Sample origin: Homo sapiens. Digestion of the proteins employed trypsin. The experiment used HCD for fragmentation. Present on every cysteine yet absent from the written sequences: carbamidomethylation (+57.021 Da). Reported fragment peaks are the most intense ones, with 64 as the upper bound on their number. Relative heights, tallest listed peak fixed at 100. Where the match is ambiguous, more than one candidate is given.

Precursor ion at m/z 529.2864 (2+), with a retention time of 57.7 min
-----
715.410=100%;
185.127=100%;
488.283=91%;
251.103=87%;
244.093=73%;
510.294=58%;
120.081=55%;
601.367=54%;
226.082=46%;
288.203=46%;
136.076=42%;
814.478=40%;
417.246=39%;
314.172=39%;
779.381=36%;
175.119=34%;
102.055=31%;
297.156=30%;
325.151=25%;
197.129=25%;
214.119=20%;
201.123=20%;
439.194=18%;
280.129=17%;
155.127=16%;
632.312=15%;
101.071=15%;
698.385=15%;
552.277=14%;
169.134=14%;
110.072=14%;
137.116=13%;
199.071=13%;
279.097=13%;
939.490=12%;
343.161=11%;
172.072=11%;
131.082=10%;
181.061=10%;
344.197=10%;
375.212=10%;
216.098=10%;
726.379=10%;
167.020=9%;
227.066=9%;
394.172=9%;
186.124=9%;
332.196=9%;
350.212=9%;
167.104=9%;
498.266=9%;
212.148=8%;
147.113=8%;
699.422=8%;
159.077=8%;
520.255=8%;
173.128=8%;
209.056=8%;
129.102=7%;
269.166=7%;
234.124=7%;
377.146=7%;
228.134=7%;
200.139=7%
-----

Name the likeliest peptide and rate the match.
ENVNLAQ[Deamidated]IR
Reliability: very high
Other contenders: n/a

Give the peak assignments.
102.055 -> a1 | 175.119 -> y1 | 185.127 -> int. LA | 186.124 -> int. NV-CO | 200.139 -> int. NL-CO | 214.119 -> int. NV | 216.098 -> a2 | 226.082 -> b2-H2O | 227.066 -> b2-NH3 | 228.134 -> int. NL | 244.093 -> b2 | 288.203 -> y2 | 314.172 -> int. LAQ[Deamidated] | 325.151 -> b3-H2O | 343.161 -> b3 | 417.246 -> y3 | 439.194 -> b4-H2O | 488.283 -> y4 | 552.277 -> b5-H2O | 601.367 -> y5 | 698.385 -> y6-NH3 | 715.410 -> y6 | 814.478 -> y7

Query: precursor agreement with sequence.
Theoretical m/z = 529.2855, thus error = +1.8 ppm.

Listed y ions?
y1, y2, y3, y4, y5, y6 and y7.

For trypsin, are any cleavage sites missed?
Zero missed sites.